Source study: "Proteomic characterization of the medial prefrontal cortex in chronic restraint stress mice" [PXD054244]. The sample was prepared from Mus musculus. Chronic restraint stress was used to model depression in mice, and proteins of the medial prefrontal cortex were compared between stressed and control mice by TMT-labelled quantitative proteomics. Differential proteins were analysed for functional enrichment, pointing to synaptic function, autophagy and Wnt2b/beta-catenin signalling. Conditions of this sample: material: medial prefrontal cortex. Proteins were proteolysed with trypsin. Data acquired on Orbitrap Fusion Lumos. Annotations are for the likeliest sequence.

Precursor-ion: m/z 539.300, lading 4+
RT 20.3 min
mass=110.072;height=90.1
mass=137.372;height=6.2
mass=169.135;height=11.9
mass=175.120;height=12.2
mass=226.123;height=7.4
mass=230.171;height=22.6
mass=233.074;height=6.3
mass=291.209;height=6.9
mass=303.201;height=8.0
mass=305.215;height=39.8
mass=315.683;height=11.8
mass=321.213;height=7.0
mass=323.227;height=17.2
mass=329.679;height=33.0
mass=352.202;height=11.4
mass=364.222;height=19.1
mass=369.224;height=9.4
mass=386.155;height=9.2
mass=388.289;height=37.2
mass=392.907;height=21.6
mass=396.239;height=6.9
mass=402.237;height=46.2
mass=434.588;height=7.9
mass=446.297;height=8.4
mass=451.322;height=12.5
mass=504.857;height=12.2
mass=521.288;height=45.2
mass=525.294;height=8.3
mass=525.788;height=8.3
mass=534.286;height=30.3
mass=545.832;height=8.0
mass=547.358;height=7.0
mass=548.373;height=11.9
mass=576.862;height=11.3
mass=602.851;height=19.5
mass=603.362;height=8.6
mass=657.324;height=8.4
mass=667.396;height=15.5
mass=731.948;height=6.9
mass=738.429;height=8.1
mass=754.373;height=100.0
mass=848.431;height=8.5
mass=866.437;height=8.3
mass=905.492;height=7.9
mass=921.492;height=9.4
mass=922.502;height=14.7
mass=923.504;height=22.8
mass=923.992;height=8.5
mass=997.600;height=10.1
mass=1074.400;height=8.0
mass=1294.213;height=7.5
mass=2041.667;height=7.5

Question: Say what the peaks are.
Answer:
754.37 → y6
110.07 → imm(H)
402.24 → b5³⁺
521.29 → b2
305.22 → cleaved tag
329.68 → b3²⁺
602.85 → b5²⁺
364.22 → b4³⁺
175.12 → y1
352.20 → y3-NH3
369.22 → y3
657.32 → y5
545.83 → b4²⁺
434.59 → b6³⁺
547.36 → internal K(tmtpro)N

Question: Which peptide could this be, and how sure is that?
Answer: (tmtpro)-SEHK(tmtpro)NPVPQC(cam)PPR (very high, 99%)

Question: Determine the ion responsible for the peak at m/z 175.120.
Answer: m/z 175.120: y1, the last residue (R), charge 1+.

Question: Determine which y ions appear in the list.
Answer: y1, y3, y5 and y6.

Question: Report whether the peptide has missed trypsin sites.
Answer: Missed sites: 1, after K4.

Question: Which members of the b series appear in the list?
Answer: b2, b3, b4, b5 and b6.